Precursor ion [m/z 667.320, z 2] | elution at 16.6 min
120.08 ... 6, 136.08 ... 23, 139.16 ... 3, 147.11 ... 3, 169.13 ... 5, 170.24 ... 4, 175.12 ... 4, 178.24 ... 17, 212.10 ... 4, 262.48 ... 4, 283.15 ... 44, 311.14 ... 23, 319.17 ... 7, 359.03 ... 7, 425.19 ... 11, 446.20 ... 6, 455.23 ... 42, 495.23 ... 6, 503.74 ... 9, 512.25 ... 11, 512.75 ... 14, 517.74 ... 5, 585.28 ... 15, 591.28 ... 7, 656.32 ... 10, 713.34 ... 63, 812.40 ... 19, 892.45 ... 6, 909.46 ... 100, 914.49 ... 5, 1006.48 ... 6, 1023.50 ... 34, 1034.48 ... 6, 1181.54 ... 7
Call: YFNPVGAHESGR
Certainty: 99%
Modified residues: none | Molecular formula: C59H84N18O18 | Explained intensity: 83% | Bonds covered: 8 of 11 | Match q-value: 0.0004 | Protein match: Uncharacterized protein (I4F81_002140, A0ACC3BNJ6) | Observed mass: 1332.625 Da | Order not fixed by the main ion series: Y1-F2, H8-E9, S10-G11
Ion assignments: 175.12 [y1], 319.17 [y3], 585.28 [y5], 656.32 [y6], 713.34 [y7], 812.40 [y8], 909.46 [y9], 455.23 [y9++], 1023.50 [y10], 512.25 [y10++], 311.14 [b2], 425.19 [b3], 1006.48 [y10-NH3], 503.74 [y10-NH3++], 283.15 [a2], 120.08 [imm. F], 136.08 [imm. Y], 512.75 [y10++ 13C]

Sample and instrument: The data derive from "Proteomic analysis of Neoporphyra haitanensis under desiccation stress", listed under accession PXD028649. Taxonomy: Pyropia haitanensis. Proteins were digested with trypsin. The mass spectrometer used was Orbitrap Fusion Lumos, with HCD as the fragmentation method.